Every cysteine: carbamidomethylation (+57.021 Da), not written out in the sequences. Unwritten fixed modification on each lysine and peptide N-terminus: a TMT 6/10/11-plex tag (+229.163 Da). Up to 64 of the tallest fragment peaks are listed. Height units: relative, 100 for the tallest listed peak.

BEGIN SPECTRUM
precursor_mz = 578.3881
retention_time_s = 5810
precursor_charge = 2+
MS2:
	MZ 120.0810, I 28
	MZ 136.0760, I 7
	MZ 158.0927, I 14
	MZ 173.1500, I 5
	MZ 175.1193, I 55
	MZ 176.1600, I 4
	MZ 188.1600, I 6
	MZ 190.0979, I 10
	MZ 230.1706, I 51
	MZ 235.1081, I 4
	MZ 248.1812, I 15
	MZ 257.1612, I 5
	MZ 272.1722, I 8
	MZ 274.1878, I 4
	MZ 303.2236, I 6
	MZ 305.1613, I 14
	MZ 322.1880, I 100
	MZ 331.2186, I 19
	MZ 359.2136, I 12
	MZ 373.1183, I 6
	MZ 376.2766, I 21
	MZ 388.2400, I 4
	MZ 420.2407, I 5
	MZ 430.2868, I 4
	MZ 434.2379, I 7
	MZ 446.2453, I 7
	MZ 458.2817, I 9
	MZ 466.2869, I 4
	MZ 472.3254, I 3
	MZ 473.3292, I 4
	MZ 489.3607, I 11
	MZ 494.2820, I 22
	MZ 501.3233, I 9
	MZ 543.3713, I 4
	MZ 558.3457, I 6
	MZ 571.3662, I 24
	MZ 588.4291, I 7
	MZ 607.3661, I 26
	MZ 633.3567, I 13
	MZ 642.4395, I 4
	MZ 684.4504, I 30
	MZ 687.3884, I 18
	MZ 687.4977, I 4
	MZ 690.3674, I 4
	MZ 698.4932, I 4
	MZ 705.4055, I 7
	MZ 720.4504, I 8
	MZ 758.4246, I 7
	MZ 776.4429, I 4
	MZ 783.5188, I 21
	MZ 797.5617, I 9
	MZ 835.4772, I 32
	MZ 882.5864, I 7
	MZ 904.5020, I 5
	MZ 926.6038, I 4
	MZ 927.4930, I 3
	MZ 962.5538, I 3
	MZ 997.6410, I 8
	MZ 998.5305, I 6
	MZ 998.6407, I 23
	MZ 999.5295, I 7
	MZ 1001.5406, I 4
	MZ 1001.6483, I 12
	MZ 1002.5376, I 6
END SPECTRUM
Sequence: EVLIVVVR
Certainty: 99%
Modifications: only the fixed ones
Formula: C51[13C]4H99N12[15N]O13
Theoretical neutral mass: 1154.7590 Da
Error: +2.3 ppm
Bond coverage: 7 of 7
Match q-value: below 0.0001
Neutral mass: 1154.762 Da
Ions assigned: 175.1193 y1, 230.1706 intact tag, 684.4504 b4, 571.3662 b3, 783.5188 b5, 331.2186 a1, 158.0927 y1-NH3, 359.2136 b1, 797.5617 y7, 458.2817 b2, 882.5864 b6, 257.1612 y2-NH3, 698.4932 y6, 430.2868 a2, 274.1878 y2, 543.3713 a3, 472.3254 y4

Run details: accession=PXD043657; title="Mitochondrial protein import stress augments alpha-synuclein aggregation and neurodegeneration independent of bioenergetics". The biological material was derived from Mus musculus. Triton X-100 insoluble spinal cord fraction, EasyPep trypsin/Lys-C digestion, TMT labelling, pooled, high-pH reversed-phase fractionation into 8 fractions, 135 min nanoLC gradient, Orbitrap Fusion Lumos, MS2 at 50k resolution. The sample: material: spinal cord, Triton X-100 insoluble fraction; extract: 0.5% Triton X-100 insoluble fraction. Protease for the digest: trypsin. Instrument | Orbitrap Fusion Lumos.